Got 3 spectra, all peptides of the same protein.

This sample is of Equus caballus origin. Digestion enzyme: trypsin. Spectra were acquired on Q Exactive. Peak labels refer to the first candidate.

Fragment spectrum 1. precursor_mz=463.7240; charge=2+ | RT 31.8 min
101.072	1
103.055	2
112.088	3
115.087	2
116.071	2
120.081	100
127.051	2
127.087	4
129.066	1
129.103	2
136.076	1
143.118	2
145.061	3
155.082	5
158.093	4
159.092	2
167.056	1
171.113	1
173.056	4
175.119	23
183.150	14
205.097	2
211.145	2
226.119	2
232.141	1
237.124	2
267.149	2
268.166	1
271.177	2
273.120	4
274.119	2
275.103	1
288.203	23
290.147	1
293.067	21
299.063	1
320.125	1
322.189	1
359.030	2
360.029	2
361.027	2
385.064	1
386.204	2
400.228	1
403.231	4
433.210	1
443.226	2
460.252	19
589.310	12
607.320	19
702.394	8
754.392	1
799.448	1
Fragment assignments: 175.119 (y1 +R), 290.147 (y2 +D), 403.231 (y3 +L), 460.252 (y4 +G), 607.320 (y5 +F), 754.392 (y6 +F), 173.056 (b2 +DG), 320.125 (b3 +F), 158.093 (y1-NH3), 273.120 (y2-NH3), 386.204 (y3-NH3), 443.226 (y4-NH3), 589.310 (y5-H2O), 145.061 (a2), 143.118 (int. GL-CO), 171.113 (int. GL), 205.097 (int. GF), 433.210 (int. FGLD), 112.088 (R-NH3 immonium), 120.081 (F immonium)
Candidate peptides:
1. DGFFGLDR | 0.99

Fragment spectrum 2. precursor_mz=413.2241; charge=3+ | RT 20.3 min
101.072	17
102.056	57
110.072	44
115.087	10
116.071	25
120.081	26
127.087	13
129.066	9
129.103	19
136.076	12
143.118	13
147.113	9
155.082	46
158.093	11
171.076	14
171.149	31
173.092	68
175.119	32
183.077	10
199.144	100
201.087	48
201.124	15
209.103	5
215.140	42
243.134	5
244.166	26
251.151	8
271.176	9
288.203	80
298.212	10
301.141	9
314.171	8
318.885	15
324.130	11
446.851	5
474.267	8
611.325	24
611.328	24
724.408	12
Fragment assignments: 175.119 (y1 +R), 288.203 (y2 +L), 474.267 (y4 +AD), 611.325 (y5 +H), 724.408 (y6 +L), 201.087 (b2 +AE), 158.093 (y1-NH3), 271.176 (y2-NH3), 183.077 (b2-H2O), 173.092 (a2), 314.171 (int. AEL), 324.130 (int. HAD), 102.056 (E immonium), 110.072 (H immonium)
Candidate peptides:
1. AEAELLHADLR | 0.99

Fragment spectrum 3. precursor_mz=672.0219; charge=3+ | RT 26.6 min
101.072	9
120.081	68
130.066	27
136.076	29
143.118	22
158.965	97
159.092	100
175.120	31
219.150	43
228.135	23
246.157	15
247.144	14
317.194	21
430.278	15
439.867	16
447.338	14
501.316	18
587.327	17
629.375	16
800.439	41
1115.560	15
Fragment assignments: 175.120 (y1 +R), 246.157 (y2 +A), 317.194 (y3 +A), 430.278 (y4 +L), 501.316 (y5 +A), 629.375 (y6 +Q), 800.439 (y8 +GN), 1115.560 (y10 +WE), 228.135 (b2 +VQ), 101.072 (Q immonium), 159.092 (W immonium)
Candidate peptides:
1. VQEQLTSLWEGNQALAAR | 0.99

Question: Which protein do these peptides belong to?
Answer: Laminin subunit alpha-5 (LAMA5, F7BXV9).